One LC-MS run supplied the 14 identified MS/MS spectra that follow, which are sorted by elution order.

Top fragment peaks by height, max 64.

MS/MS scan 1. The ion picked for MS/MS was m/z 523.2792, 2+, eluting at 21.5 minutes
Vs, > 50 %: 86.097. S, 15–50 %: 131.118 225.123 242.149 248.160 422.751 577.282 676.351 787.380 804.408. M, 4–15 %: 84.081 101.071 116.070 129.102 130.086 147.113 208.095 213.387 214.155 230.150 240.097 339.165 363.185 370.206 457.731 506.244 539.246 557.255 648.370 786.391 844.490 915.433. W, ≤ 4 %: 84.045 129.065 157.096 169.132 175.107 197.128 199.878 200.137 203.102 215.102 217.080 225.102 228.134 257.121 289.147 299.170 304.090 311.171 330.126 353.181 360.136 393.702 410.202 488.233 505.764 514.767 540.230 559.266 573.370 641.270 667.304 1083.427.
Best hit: LQQVAE(me)DTK
Assignment confidence: 0.90
Monoisotopic mass: 1044.5451 Da
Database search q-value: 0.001
Stretches of unproven order: L1-Q2
Peak annotations:
Q-NH3 immonium	84.045
K-NH3 immonium	84.081
L/I immonium	86.097
Q immonium	101.071
y1-H2O	129.102
y1-NH3	130.086
y1	147.113
internal QV-CO	200.137
a2	214.155
internal AE(me)	215.102
internal DT	217.080
b2-NH3	225.123
internal QV	228.134
y2-H2O	230.150
b2	242.149
y2	248.160
internal QQ	257.121
y5 2+	289.147
internal QVA	299.170
internal AE(me)D	330.126
b3-NH3	353.181
y3	363.185
b3	370.206
y7-H2O 2+	393.702
y8-H2O 2+	457.731
y4-H2O	488.233
y4	506.244
parent-NH3 2+	514.767
y5-H2O	559.266
y5	577.282
y6	676.351
y7-H2O	786.391
y7-NH3	787.380
y7	804.408
y8-NH3	915.433

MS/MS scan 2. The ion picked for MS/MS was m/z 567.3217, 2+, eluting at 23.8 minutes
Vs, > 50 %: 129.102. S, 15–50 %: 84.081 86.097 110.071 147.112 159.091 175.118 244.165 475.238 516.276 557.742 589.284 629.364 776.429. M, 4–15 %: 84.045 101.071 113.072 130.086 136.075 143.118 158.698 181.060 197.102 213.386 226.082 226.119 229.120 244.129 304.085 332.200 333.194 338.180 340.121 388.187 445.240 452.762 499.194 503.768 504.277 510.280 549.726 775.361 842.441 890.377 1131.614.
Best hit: IDKFIASNPK via the M+1 peak
Assignment confidence: 0.99
Monoisotopic mass: 1131.6288 Da
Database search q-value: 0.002
Stretches of unproven order: S7-N8
Peak annotations:
K-NH3 immonium	84.081
L/I immonium	86.097
y1-H2O	129.102
y1-NH3	130.086
y1	147.112
b2	229.120
y2	244.165
y4	445.240
y8 2+	452.762
b4	504.277
y9 2+	510.280
y5	516.276
y6	629.364
y7	776.429

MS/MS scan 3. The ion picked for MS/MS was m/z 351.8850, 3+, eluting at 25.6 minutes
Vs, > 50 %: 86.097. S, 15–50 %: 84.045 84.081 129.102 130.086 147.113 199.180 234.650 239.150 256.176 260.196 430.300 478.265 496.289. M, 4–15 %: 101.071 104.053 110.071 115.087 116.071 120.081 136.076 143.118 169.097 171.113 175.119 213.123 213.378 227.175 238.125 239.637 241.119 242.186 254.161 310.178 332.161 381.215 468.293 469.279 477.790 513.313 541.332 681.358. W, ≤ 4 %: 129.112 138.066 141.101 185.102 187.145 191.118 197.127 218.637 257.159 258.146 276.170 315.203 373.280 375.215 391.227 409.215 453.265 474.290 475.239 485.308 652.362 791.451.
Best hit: VRPE(me)QGLLK
Assignment confidence: 0.90
Monoisotopic mass: 1052.6342 Da
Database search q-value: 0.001
Stretches of unproven order: P3-E4
Peak annotations:
Q-NH3 immonium	84.045
K-NH3 immonium	84.081
L/I immonium	86.097
Q immonium	101.071
b2-NH3 2+	120.081
y1-H2O	129.102
R immonium	129.112
y1-NH3	130.086
internal GL-CO	143.118
y1	147.113
internal GL	171.113
y3 2+	187.145
internal LL-CO	199.180
internal PE(me)-CO	213.123
internal LL	227.175
b2-NH3	239.150
internal PE(me)	241.119
y2-H2O	242.186
internal RP	254.161
b2	256.176
y2	260.196
y3	373.280
y7-NH3 2+	391.227
y4	430.300
a4	468.293
y8-NH3 2+	469.279
y8 2+	477.790
b4	496.289
y5-NH3	541.332
internal PE(me)QGLL	652.362
b6	681.358

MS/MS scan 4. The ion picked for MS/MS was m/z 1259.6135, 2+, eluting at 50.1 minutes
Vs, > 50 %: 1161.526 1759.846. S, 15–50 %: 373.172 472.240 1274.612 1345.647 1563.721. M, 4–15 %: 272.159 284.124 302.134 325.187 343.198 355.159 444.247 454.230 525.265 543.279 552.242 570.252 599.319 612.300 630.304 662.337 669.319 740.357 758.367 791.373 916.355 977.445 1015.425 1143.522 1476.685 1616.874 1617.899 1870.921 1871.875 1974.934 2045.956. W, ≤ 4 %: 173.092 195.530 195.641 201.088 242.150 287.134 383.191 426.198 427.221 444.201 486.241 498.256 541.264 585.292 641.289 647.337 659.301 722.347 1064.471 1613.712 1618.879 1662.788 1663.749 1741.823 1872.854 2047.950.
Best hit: AETAVASQPVSMALPSGEEGTEEVK via the M+1 peak
Assignment confidence: 0.99
Monoisotopic mass: 2516.1952 Da
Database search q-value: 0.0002
Stretches of unproven order: A1-E2, G17-E18, G20-K25
Peak annotations:
a2	173.092
b2	201.088
internal AVA	242.150
internal TAV	272.159
b3-H2O	284.124
internal ASQ	287.134
b3	302.134
internal QPV	325.187
internal TAVA	343.198
b4-H2O	355.159
b4	373.172
a5	444.247
b5-H2O	454.230
b5	472.240
internal PVSMA	486.241
b6-H2O	525.265
b6	543.279
internal PVSMAL	599.319
b7-H2O	612.300
b7	630.304
y6	662.337
b8-H2O	740.357
b8	758.367
y7	791.373
y9	977.445
y10	1064.471
y11-H2O	1143.522
y11	1161.526
y12	1274.612
y13	1345.647
y14	1476.685
y15	1563.721
y16	1662.788
y17-H2O	1741.823
y17	1759.846
y19	1974.934
y20	2045.956

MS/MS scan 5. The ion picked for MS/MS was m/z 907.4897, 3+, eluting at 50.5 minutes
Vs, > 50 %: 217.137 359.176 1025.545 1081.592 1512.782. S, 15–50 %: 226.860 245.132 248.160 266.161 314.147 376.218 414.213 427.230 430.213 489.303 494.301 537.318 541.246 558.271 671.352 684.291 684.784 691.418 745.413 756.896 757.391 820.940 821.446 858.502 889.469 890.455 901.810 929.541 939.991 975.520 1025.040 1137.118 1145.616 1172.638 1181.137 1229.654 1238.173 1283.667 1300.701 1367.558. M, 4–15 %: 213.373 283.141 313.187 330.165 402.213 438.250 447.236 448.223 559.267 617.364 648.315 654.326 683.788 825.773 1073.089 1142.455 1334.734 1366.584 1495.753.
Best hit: MLNAQLVATHKPDQGWAIQQLQTK via the M+1 peak
Assignment confidence: 0.99
Monoisotopic mass: 2718.4276 Da
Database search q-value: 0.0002
Stretches of unproven order: M1-L2, P12-D13, G15-W16, T23-K24
Peak annotations:
a2	217.137
b2	245.132
y2	248.160
internal HK	266.161
internal AQL	313.187
internal NAQ	314.147
b3	359.176
y3	376.218
internal LNAQ	427.230
b4	430.213
y4	489.303
b5-NH3	541.246
b5	558.271
y5	617.364
b6-NH3	654.326
b6	671.352
y6	745.413
y13 2+	756.896
y13 2+ iso1	757.391
y14 2+	820.940
y14 2+ iso1	821.446
y22 3+	825.773
y7	858.502
y15 2+	889.469
y8	929.541
y16 2+	939.991
y17 2+	975.520
y18 2+	1025.040
y18 2+ iso1	1025.545
y19-NH3 2+	1073.089
y19 2+	1081.592
y20-NH3 2+	1137.118
y20 2+	1145.616
y10	1172.638
y21 2+	1181.137
y22-NH3 2+	1229.654
y22 2+	1238.173
y11-NH3	1283.667
y11	1300.701
y13-NH3	1495.753
y13	1512.782

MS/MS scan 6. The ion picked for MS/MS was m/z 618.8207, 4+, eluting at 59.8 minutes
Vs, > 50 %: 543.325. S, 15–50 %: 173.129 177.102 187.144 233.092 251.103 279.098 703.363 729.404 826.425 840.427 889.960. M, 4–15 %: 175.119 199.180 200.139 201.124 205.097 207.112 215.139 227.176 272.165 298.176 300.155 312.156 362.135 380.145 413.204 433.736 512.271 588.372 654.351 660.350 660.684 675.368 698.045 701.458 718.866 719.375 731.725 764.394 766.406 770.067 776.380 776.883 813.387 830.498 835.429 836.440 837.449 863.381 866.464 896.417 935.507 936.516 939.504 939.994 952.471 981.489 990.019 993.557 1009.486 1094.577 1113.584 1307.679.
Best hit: YDTLTVVKDNEVIDHWPVTAR via the M+1 peak
Assignment confidence: 0.99
Monoisotopic mass: 2470.2492 Da
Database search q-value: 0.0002
Stretches of unproven order: N10-V12, P17-A20
Peak annotations:
internal TV-CO	173.129
y1	175.119
internal TL-CO	187.144
internal TV	201.124
internal TL	215.139
a2	251.103
y5 2+	272.165
b2	279.098
internal PVT	298.176
b3-H2O	362.135
b3	380.145
y7 2+	433.736
y5	543.325
y17 3+	660.350
y17 3+ iso1	660.684
y18 3+	698.045
y12 2+	718.866
y6	729.404
y19 3+	731.725
y20 3+	770.067
y13 2+	776.380
y13 2+ iso1	776.883
y14 2+	840.427
y7	866.464
y15 2+	889.960
y16 2+	939.504
y8	981.489
y17 2+	990.019
y9	1094.577

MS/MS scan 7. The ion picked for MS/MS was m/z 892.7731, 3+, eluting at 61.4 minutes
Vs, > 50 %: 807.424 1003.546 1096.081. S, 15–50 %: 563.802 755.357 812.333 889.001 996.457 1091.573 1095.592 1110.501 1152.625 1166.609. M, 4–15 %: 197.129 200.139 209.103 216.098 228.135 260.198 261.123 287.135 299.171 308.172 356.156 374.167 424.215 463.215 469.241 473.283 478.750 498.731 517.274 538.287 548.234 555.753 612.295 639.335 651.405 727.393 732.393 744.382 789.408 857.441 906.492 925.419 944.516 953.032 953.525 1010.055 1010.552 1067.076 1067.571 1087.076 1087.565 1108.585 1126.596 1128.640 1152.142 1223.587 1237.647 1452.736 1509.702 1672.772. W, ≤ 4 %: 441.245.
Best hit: AHVDGSMNLANISQAYPVPATYDLK via the M+1 peak
Assignment confidence: 0.99
Monoisotopic mass: 2674.3061 Da
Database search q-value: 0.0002
Stretches of unproven order: A1-H2, D4-N8, S13-Q14, P19-A20, Y22-D23, L24-K25
Peak annotations:
internal PV	197.129
internal NL-CO	200.139
b2	209.103
internal SQ	216.098
internal NL	228.135
y2	260.198
internal YP	261.123
internal SQA	287.135
internal NLA	299.171
b3	308.172
b9 2+	463.215
b10 2+	498.731
y4	538.287
internal PATYD	548.234
b11 2+	555.753
b12 2+	612.295
y5	639.335
b15 2+	755.357
y7-H2O	789.408
y7	807.424
b8	812.333
y8	906.492
b9	925.419
b10	996.457
y9	1003.546
b11	1110.501
y10	1166.609
b12	1223.587
y11	1237.647
y13	1452.736
b15	1509.702
b16	1672.772

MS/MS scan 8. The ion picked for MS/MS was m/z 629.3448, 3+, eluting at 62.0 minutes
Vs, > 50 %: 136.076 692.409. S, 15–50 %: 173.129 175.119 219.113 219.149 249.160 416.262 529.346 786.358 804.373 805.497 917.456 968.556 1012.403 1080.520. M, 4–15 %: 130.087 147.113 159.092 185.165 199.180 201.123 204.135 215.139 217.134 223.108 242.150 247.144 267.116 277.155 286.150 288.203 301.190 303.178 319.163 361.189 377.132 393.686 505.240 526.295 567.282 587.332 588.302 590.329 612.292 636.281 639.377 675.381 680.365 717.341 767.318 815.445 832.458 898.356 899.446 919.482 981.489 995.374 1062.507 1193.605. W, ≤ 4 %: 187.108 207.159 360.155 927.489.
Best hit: KQETTESLYLYLLQR via the M+1 peak
Assignment confidence: 0.99
Monoisotopic mass: 1883.9993 Da
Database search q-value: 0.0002
Source protein: non-specific protein-tyrosine kinase (V1I91_13855, A0ABU7IVZ6)
Stretches of unproven order: K1-T5
Peak annotations:
Y immonium	136.076
internal SL-CO	173.129
y1	175.119
internal SL	201.123
internal LQ	242.150
internal LY-CO	249.160
internal LY	277.155
y2-NH3	286.150
y2	303.178
b7-H2O 2+	393.686
y3	416.262
y4	529.346
b5	588.302
y5-NH3	675.381
y5	692.409
b6	717.341
b7-H2O	786.358
b7	804.373
y6	805.497
b8-H2O	899.446
b8	917.456
y7	968.556
b9-H2O	1062.507
b9	1080.520
b10	1193.605

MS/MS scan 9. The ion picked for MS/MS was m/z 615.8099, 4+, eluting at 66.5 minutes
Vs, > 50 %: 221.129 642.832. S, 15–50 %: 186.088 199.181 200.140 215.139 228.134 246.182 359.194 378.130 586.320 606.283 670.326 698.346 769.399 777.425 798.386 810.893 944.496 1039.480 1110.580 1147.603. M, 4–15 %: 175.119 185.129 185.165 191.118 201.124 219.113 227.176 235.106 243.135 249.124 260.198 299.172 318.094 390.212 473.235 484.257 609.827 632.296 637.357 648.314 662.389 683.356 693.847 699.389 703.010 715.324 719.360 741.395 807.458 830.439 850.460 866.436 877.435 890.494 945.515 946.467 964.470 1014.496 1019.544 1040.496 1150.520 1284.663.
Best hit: ANLSDDVFAIEPNEHAVYLDVK via the M+1 peak
Assignment confidence: 0.90
Monoisotopic mass: 2458.2016 Da
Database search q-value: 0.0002
Source protein: Large ribosomal subunit protein uL4 (rplD, A0A1H4N940)
Stretches of unproven order: A1-N2, S4-V7, F8-E11, P12-H15, A16-V17, Y18-D20, V21-K22
Peak annotations:
b2	186.088
y2	246.182
b3	299.172
y5	637.357
y11 2+	642.832
y12-H2O 2+	698.346
b7	715.324
y7	807.458
y11	1284.663

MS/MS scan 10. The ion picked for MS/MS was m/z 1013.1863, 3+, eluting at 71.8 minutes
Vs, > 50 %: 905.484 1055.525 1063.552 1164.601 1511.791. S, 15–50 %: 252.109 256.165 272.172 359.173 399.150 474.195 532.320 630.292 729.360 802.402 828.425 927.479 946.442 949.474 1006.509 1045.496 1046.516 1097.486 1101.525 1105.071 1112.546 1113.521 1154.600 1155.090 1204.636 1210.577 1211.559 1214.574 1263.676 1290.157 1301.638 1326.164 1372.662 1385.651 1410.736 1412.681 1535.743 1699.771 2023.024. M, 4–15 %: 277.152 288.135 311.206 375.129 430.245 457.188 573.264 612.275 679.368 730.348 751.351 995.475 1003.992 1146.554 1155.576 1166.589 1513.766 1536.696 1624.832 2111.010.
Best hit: VGVMAGDVVVSPGDEITFVTGTPFEGTAKR via the M+1 peak
Assignment confidence: 0.99
Monoisotopic mass: 3035.5274 Da
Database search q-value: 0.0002
Stretches of unproven order: V1-V3, M4-A5, G6-D7, P12-E15, G21-T22, P23-E25, G26-R30
Peak annotations:
b3	256.165
internal GVMA	359.173
internal PGDE	399.150
y5	532.320
b7-H2O	612.275
b7	630.292
b8	729.360
b9	828.425
y8	905.484
y10-NH3	1046.516
y20 2+	1055.525
y10	1063.552
y21 2+	1105.071
y22 2+	1154.600
y11	1164.601
y12	1263.676
y25 2+	1290.157
y13	1410.736
b15	1412.681
y14	1511.791
y19	2023.024

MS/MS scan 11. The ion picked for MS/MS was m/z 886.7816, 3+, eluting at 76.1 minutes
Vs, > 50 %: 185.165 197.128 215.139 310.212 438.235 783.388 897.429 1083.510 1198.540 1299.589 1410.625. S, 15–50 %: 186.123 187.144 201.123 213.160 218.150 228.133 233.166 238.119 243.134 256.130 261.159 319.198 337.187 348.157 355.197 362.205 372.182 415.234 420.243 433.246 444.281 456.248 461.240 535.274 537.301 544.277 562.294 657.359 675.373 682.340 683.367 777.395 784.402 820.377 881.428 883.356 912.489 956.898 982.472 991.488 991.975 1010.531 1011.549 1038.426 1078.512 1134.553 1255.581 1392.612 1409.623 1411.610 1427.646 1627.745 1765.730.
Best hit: ITLFAEPGTVTVQTDWNTFDTTAK via the M+2 peak
Assignment confidence: 0.99
Monoisotopic mass: 2655.3068 Da
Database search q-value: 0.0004
Stretches of unproven order: I1-T2, L3-E6, P7-V10, T11-V12, A23-K24
Peak annotations:
a2	187.144
b2-H2O	197.128
y2-NH3	201.123
b2	215.139
y2	218.150
internal VQ	228.133
internal LF-CO	233.166
internal PGT-H2O	238.119
internal PGT	256.130
internal LF	261.159
b3-H2O	310.212
y3	319.198
internal FAE	348.157
internal PGTV	355.197
internal TLF	362.205
y4	420.243
internal TLFA	433.246
internal PGTVT	456.248
internal LFAE	461.240
y5	535.274
b6-H2O	657.359
b6	675.373
y6	682.340
y7	783.388
y8	897.429
b9-H2O	912.489
y18-H2O 2+	982.472
y18 2+	991.488
b10-H2O	1011.549
y9	1083.510
y10	1198.540
y11	1299.589
y12-H2O	1409.623
y12-NH3	1410.625
y12	1427.646
y14	1627.745

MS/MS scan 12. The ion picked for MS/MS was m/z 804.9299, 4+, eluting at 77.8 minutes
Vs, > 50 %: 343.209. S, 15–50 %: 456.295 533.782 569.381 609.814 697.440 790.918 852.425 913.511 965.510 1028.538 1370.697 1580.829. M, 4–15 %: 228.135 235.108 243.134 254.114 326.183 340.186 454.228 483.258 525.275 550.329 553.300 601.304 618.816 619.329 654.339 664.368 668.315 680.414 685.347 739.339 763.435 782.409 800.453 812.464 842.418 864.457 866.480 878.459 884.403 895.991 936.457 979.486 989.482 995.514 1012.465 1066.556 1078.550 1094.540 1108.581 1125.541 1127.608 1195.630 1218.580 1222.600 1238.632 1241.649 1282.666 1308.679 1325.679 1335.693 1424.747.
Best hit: AYDKFNILTSTAVPLPIENVDTDQIIPAR via the M+2 peak
Assignment confidence: 0.99
Monoisotopic mass: 3213.6921 Da
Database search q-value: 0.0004
Stretches of unproven order: A1-Y2, D3-N6, S10-A12, P14-L15, P27-R29
Peak annotations:
internal NI	228.135
b2	235.108
internal IE	243.134
y3-NH3	326.183
internal PIE	340.186
y3	343.209
internal PIEN	454.228
y4	456.295
b8 2+	483.258
b9-NH3 2+	525.275
b9 2+	533.782
internal PIENV	553.300
y5	569.381
b11-H2O 2+	618.816
b12-H2O 2+	654.339
internal PLPIEN	664.368
y6-NH3	680.414
y6	697.440
b6	739.339
y14-NH3 2+	782.409
y14 2+	790.918
y7	812.464
b7	852.425
b16 2+	866.480
y16 2+	895.991
y8	913.511
b8	965.510
y9	1028.538
b9	1066.556
y10	1127.608
y11	1241.649
b12	1325.679
y12	1370.697
b13	1424.747
y14	1580.829

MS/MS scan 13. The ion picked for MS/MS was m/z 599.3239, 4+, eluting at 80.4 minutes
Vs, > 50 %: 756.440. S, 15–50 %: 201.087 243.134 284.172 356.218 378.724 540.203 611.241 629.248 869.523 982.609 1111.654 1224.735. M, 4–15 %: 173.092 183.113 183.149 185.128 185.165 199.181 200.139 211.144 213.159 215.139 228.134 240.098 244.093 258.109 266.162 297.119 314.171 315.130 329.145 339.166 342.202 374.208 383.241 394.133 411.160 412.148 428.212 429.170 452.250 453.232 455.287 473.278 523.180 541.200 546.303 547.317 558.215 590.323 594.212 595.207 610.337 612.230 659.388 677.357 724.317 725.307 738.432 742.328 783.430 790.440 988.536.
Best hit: EANNEALAEQVIELLPLYVHK via the M+1 peak
Assignment confidence: 0.98
Monoisotopic mass: 2392.2638 Da
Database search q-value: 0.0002
Stretches of unproven order: E1-A2, L7-V11, H20-K21
Peak annotations:
a2	173.092
internal LP-CO	183.149
internal AL	185.128
internal VI-CO	185.165
internal QV-CO	200.139
b2	201.087
internal LP	211.144
internal VI	213.159
internal IE-CO	215.139
internal QV	228.134
internal EQ-H2O	240.098
internal IE	243.134
internal NE	244.093
internal EQ	258.109
y2-H2O	266.162
y2	284.172
b3-H2O	297.119
internal EAL	314.171
b3	315.130
internal AEQ	329.145
internal VIE	342.202
internal IEL	356.218
internal PLY	374.208
y6 2+	378.724
y3	383.241
b4-H2O	411.160
b4-NH3	412.148
internal NEAL	428.212
b4	429.170
internal VIEL	455.287
internal PLYV	473.278
b5-H2O	540.203
y4	546.303
b5	558.215
internal PLYVH	610.337
b6-H2O	611.241
b6-NH3	612.230
b6	629.248
y5	659.388
b7-NH3	725.307
y6	756.440
y7	869.523
y8	982.609
y9	1111.654
y10	1224.735

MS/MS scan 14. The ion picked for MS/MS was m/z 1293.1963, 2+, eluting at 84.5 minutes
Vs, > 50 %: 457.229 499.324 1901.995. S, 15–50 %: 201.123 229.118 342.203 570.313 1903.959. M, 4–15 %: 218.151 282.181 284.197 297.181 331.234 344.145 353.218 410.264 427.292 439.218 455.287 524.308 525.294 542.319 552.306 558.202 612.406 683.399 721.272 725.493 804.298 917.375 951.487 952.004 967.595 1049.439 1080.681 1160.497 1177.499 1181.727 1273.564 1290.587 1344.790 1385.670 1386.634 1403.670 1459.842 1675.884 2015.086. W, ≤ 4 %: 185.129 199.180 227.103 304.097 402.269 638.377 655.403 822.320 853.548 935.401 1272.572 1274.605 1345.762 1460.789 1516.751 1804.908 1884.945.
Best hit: DLLDILPESEDYTINQLIPALAK via the M+1 peak
Assignment confidence: 0.99
Monoisotopic mass: 2583.3684 Da
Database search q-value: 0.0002
Stretches of unproven order: D1-L2, P7-E8, S9-D11, A22-K23
Peak annotations:
internal AL	185.129
a2	201.123
y2	218.151
internal PE	227.103
b2	229.118
internal IPA	282.181
y3	331.234
b3	342.203
internal PALA	353.218
y4	402.269
b4-H2O	439.218
internal LLDI	455.287
b4	457.229
y5	499.324
a5	542.319
b5-H2O	552.306
internal PESED	558.202
b5	570.313
y6	612.406
a6	655.403
b6	683.399
internal PESEDY	721.272
y7	725.493
y8	853.548
y17 2+	951.487
y9	967.595
y10	1080.681
y11	1181.727
y12	1344.790
b12	1403.670
y15	1675.884
y17-NH3	1884.945
y17	1901.995
y18	2015.086

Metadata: This sample is of Maribacter sp. MAR_2009_72 origin. The study asks how particle-associated Maribacter strains degrade laminarin without a canonical polysaccharide utilization locus. Maribacter sp. MAR_2009_72 was grown on limiting casamino acids alone or with added laminarin, glucose or galactose, in triplicate cultures, and whole-cell proteomes were compared. The sample: strain: MAR_2009_72 (DSM 29384); material: cells; medium: HaHa_100V with 0.3 g/L casamino acids; treatment: galactose; dose: 2 g/L; time: harvest at OD600 0.25. Protease used: trypsin. MS2 spectra: HCD, acquired on Q Exactive HF.